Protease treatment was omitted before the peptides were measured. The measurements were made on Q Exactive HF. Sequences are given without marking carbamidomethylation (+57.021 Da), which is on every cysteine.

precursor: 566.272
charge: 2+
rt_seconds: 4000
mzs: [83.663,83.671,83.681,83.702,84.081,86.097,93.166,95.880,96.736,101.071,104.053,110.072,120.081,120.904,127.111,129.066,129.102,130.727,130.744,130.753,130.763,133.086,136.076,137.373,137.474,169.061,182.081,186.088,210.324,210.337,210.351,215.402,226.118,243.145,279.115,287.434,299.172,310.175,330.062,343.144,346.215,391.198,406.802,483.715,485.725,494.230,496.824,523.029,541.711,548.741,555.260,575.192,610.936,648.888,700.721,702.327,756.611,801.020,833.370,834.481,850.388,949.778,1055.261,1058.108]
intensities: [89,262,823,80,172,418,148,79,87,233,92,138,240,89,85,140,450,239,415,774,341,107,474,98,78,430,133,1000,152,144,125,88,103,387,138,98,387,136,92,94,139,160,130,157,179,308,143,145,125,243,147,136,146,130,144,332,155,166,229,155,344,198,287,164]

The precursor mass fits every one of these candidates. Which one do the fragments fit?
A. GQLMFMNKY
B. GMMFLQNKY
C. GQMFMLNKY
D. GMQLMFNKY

Option A: GQLMFMNKY.

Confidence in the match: 99%
Assigned peaks:
182.081,y1
310.175,y2
555.260,y4
702.327,y5
833.370,y6
186.088,b2
299.172,b3
169.061,b2-17
84.081,K-17 immonium
86.097,L/I immonium
101.071,Q immonium
104.053,M immonium
120.081,F immonium
136.076,Y immonium